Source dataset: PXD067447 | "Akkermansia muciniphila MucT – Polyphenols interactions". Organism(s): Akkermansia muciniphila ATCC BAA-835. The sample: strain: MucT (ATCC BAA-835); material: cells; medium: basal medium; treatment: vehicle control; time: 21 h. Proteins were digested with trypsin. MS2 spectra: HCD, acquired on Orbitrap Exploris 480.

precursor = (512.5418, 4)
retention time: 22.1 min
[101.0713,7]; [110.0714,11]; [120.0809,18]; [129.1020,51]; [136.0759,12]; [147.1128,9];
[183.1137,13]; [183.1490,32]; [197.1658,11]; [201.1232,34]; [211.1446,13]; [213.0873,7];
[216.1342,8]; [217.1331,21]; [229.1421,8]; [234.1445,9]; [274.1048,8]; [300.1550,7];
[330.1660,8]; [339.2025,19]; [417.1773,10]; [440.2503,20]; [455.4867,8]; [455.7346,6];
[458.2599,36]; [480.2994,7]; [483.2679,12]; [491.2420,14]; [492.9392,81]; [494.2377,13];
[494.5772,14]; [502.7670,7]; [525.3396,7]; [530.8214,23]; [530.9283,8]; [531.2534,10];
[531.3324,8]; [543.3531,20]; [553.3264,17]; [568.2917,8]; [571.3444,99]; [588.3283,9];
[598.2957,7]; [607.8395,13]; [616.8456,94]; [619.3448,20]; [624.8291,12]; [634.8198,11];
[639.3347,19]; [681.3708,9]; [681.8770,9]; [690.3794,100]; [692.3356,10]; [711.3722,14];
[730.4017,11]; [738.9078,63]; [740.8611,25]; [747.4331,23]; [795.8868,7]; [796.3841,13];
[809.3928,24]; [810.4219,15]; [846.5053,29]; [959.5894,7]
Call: KIESLPFGDTIVKKEQSK
Est. probability: 99%
Monoisotopic mass: 2046.1361 Da
Explained intensity: 71%
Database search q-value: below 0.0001
Source protein: site-specific DNA-methyltransferase (cytosine-N(4)-specific) (Amuc_0325, B2UMV9)
Location: 124-141
Organism: Akkermansia muciniphila
Fragment matches:
[101.0713,7] <imm(Q)>; [110.0714,11] <none>; [120.0809,18] <imm(F)>; [129.1020,51] <y(1)-H2O>; [136.0759,12] <none>; [147.1128,9] <y(1)>;
[183.1137,13] <int. SL-H2O>; [183.1490,32] <int. LP-CO>; [197.1658,11] <none>; [201.1232,34] <int. SL>; [211.1446,13] <int. LP>; [213.0873,7] <none>;
[216.1342,8] <y(2)-H2O>; [217.1331,21] <none>; [229.1421,8] <none>; [234.1445,9] <y(2)>; [274.1048,8] <int. GDT>; [300.1550,7] <none>;
[330.1660,8] <int. IES>; [339.2025,19] <none>; [417.1773,10] <int. PFGD>; [440.2503,20] <b(4)-H2O>; [455.4867,8] <none>; [455.7346,6] <none>;
[458.2599,36] <b(4)>; [480.2994,7] <y(8)^2>; [483.2679,12] <none>; [491.2420,14] <y(4)>; [492.9392,81] <y(13)^3>; [494.2377,13] <none>;
[494.5772,14] <none>; [502.7670,7] <none>; [525.3396,7] <none>; [530.8214,23] <y(9)^2>; [530.9283,8] <none>; [531.2534,10] <none>;
[531.3324,8] <none>; [543.3531,20] <a(5)>; [553.3264,17] <none>; [568.2917,8] <none>; [571.3444,99] <b(5)>; [588.3283,9] <y(10)^2>;
[598.2957,7] <none>; [607.8395,13] <y(11)-H2O^2>; [616.8456,94] <y(11)^2>; [619.3448,20] <y(5)>; [624.8291,12] <none>; [634.8198,11] <none>;
[639.3347,19] <none>; [681.3708,9] <y(12)-H2O^2>; [681.8770,9] <y(12)-H2O^2 13C>; [690.3794,100] <y(12)^2>; [692.3356,10] <none>; [711.3722,14] <none>;
[730.4017,11] <y(6)-NH3>; [738.9078,63] <y(13)^2>; [740.8611,25] <none>; [747.4331,23] <y(6)>; [795.8868,7] <none>; [796.3841,13] <none>;
[809.3928,24] <none>; [810.4219,15] <none>; [846.5053,29] <y(7)>; [959.5894,7] <y(8)>